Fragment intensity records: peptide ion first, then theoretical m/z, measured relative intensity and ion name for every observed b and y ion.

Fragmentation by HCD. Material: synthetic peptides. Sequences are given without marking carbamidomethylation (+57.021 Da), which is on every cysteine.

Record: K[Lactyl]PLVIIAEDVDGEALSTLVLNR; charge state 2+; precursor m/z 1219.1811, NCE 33
- m/z 411.260, intensità 1000 b3
- m/z 510.329, intensità 584 b4
- m/z 1172.663, intensità 376 y11
- m/z 298.176, intensità 339 b2
- m/z 623.413, intensità 312 b5
- m/z 175.119, intensità 308 y1
- m/z 1701.865, intensità 256 y16
- m/z 1115.642, intensità 199 y10
- m/z 1287.690, intensità 179 y12
- m/z 402.246, intensità 173 y3
- m/z 1501.786, intensità 143 y14
- m/z 1386.759, intensità 134 y13
- m/z 802.478, intensità 131 y7
- m/z 986.599, intensità 124 y9
- m/z 1814.949, intensità 123 y17
- m/z 1630.828, intensità 95 y15
- m/z 289.162, intensità 93 y2
- m/z 501.314, intensità 92 y4
- m/z 736.497, intensità 88 b6
- m/z 1928.033, intensità 86 y18
- m/z 614.398, intensità 67 y5
- m/z 807.534, intensità 60 b7
- m/z 915.562, intensità 58 y8
- m/z 936.576, intensità 44 b8
- m/z 715.446, intensità 40 y6

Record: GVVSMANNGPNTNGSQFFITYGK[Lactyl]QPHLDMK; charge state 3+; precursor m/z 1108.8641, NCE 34
- m/z 740.376, intensità 1000 y6
- m/z 563.290, intensità 592 y9(2+)
- m/z 1125.572, intensità 384 y9
- m/z 1389.683, intensità 380 y11
- m/z 1390.658, intensità 334 y24(2+)
- m/z 1288.635, intensità 278 y10
- m/z 278.153, intensità 226 y2
- m/z 157.097, intensità 181 b2
- m/z 643.323, intensità 147 y5
- m/z 1502.767, intensità 138 y12
- m/z 147.113, intensità 132 y1
- m/z 256.166, intensità 125 b3
- m/z 343.198, intensità 120 b4
- m/z 506.264, intensità 119 y4
- m/z 393.180, intensità 101 y3
- m/z 1092.033, intensità 78 y18(2+)
- m/z 1068.551, intensità 69 y8
- m/z 545.275, intensità 65 b6
- m/z 1649.836, intensità 52 y13
- m/z 868.435, intensità 47 y7
- m/z 474.238, intensità 39 b5
- m/z 830.383, intensità 31 b9
- m/z 659.318, intensità 27 b7

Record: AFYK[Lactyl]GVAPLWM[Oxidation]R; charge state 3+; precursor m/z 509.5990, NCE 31
- m/z 718.370, intensità 1000 y5
- m/z 359.689, intensità 726 y5(2+)
- m/z 508.234, intensità 656 y3
- m/z 738.382, intensità 446 b6
- m/z 639.314, intensità 364 b5
- m/z 621.318, intensità 271 y4
- m/z 322.154, intensità 215 y2
- m/z 175.119, intensità 192 y1
- m/z 809.419, intensità 146 b7
- m/z 582.292, intensità 92 b4
- m/z 789.408, intensità 85 y6
- m/z 369.695, intensità 84 b6(2+)
- m/z 945.497, intensità 84 y8
- m/z 382.176, intensità 57 b3
- m/z 603.321, intensità 36 b10(2+)
- m/z 906.472, intensità 27 b8
- m/z 405.213, intensità 26 b7(2+)
- m/z 291.650, intensità 23 b4(2+)
- m/z 254.620, intensità 20 y3(2+)
- m/z 573.310, intensità 11 y9(2+)